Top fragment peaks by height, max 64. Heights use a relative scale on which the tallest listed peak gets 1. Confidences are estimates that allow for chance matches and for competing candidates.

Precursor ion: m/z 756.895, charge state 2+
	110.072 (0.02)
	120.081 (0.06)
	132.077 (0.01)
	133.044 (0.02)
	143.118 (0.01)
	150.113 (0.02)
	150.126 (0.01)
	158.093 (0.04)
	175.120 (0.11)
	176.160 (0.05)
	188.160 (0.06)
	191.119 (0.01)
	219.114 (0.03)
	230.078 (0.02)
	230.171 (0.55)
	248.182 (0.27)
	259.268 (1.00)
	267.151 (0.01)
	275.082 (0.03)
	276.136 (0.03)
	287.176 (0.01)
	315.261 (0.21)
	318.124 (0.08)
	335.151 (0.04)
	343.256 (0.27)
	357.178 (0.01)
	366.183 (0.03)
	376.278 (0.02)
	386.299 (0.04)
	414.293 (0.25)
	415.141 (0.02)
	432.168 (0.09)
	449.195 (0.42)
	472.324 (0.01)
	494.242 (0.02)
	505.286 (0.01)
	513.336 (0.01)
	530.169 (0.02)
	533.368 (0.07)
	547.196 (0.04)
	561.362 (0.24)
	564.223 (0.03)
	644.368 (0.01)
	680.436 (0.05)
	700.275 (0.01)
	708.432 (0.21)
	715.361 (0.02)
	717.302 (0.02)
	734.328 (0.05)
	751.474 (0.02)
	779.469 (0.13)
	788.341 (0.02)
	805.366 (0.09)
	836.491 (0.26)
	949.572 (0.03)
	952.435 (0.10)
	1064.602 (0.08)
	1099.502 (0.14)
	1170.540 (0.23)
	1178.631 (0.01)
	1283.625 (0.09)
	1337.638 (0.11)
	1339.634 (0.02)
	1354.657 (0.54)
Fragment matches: y1 +R (175.120) | y2 +C[+57.0215] (335.151) | y3 +N (449.195) | y4 +D (564.223) | y6 +GI (734.328) | y7 +A (805.366) | y8 +F (952.435) | y9 +F (1099.502) | y10 +A (1170.540) | b1 +[+229.1629]-L (343.256) | b2 +A (414.293) | b3 +F (561.362) | b4 +F (708.432) | b5 +A (779.469) | b6 +G (836.491) | b7 +I (949.572) | b8 +D (1064.602) | y1-NH3 (158.093) | y2-NH3 (318.124) | y3-NH3 (432.168) | y4-NH3 (547.196) | y6-NH3 (717.302) | y7-NH3 (788.341) | a1 (315.261) | a2 (386.299) | a3 (533.368) | a4 (680.436) | a5 (751.474) | internal AF-CO (191.119) | internal AF (219.114) | internal DN (230.078) | internal NC[+57.0215] (275.082) | internal FAG (276.136) | internal AGID (357.178) | internal AFF (366.183) | imm. F (120.081) | imm. C(cam) (133.044) | cleaved tag (230.171)
ID: [+229.1629]-LAFFAGIDNC[+57.0215]R
Assignment confidence: 99%
PTMs: a TMT 6/10/11-plex tag on the N-terminus and carbamidomethylation on C10
Theoretical neutral mass: 1511.7758 Da
Share of listed intensity explained: 63%
Bond coverage: 10 of 10
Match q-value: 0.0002
Protein: 3-hydroxyacyl-[acyl-carrier-protein] dehydratase FabZ (fabZ, P94584)
Neutral mass: 1511.775 Da

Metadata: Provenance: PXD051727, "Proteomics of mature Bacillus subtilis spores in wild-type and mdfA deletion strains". Sampled organism(s): Bacillus subtilis PY79. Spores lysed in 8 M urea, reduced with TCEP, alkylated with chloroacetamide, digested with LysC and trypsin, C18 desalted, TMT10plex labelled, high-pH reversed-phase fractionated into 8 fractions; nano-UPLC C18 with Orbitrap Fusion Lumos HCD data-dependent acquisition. Sample details: strain: PY79; material: mature spores; extract: high pH reversed-phase peptide fraction; fraction: 8. Proteolysis: trypsin.